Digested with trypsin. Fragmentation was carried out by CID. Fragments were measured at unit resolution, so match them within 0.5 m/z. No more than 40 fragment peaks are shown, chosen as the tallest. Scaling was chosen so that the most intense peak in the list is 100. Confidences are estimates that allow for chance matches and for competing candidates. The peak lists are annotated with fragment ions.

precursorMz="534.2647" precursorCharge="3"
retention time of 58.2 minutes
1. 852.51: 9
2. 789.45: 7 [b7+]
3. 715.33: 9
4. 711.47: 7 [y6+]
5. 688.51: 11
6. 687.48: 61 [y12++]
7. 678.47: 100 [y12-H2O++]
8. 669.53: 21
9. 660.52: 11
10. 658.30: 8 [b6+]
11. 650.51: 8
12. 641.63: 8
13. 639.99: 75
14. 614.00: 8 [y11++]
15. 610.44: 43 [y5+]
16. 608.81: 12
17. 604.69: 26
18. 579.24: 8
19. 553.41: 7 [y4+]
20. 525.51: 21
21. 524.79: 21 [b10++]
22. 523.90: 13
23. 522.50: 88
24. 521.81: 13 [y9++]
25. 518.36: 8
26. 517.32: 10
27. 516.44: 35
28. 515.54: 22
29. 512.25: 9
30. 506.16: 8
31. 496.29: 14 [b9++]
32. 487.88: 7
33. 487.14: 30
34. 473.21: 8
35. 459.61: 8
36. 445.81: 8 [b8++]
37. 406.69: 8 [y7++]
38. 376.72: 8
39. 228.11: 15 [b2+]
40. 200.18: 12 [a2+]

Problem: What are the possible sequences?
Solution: NLFSPVMTTGQYSR
ID confidence: 0.99